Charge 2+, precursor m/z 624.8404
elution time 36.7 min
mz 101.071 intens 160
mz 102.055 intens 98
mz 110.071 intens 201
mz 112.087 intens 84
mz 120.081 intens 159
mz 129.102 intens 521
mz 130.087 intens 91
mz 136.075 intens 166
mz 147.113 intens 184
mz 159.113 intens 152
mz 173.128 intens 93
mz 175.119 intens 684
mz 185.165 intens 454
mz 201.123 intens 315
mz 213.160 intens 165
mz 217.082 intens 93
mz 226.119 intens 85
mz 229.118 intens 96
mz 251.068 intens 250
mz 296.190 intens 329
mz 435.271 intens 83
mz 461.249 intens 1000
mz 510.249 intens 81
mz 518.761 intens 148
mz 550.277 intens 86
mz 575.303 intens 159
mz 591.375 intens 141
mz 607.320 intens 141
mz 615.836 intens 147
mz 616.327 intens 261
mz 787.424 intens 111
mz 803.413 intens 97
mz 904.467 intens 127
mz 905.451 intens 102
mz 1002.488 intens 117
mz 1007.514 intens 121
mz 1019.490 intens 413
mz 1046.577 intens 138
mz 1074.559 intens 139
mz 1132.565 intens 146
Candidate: VLDTNDRFLR - almost certain
Mods: none
Theoretical neutral mass: 1247.6622 Da
Mass error: +3.2 ppm
Bonds covered: 6 of 9
Matched peaks: 112.09 immonium R-NH3; 120.08 immonium F; 175.12 y1; 185.17 a2; 201.12 internal LD-CO; 213.16 b2; 217.08 internal DT; 229.12 internal LD; 435.27 y3; 461.25 y7++; 510.25 y8-NH3++; 518.76 y8++; 575.30 y9++; 591.38 y4; 615.84 prec-H2O++; 616.33 prec-NH3++; 803.41 y6-NH3; 904.47 y7-NH3; 1019.49 y8-NH3; 1074.56 b9; 1132.57 y9-NH3

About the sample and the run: This sample is of Homo sapiens origin. The sample: strain: HSkMC; material: skeletal muscle cells; genotype: overexpression of Flag-tagged cFeimin; treatment: adenoviral infection; bait Flag-cFeimin; time: 48 h differentiation; extract: anti-Flag (DYKDDDK) agarose pull-down; fraction: gel region 75-150 kDa. The enzyme used for digestion was trypsin. The fragmentation method was HCD, and the measurements were made on Orbitrap Fusion.